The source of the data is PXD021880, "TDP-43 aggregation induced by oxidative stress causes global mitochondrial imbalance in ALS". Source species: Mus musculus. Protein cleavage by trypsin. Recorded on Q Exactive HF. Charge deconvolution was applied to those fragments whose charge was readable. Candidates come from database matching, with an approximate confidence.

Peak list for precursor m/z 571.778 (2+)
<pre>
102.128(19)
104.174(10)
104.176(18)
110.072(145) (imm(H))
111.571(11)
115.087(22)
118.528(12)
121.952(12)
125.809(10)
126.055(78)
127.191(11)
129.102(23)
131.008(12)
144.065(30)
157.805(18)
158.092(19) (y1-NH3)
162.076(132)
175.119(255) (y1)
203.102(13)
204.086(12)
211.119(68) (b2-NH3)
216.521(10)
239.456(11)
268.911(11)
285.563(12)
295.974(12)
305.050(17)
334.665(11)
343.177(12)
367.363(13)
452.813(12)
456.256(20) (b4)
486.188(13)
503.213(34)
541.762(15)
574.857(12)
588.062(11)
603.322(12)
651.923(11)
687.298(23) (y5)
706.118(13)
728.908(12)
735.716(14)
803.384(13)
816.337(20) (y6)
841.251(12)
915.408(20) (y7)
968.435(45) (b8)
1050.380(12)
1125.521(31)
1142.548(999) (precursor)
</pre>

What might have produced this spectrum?
ARVEC(cam)QSHR
Confidence in the match: almost certain
Could also be: none

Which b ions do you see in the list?
b4 and b8.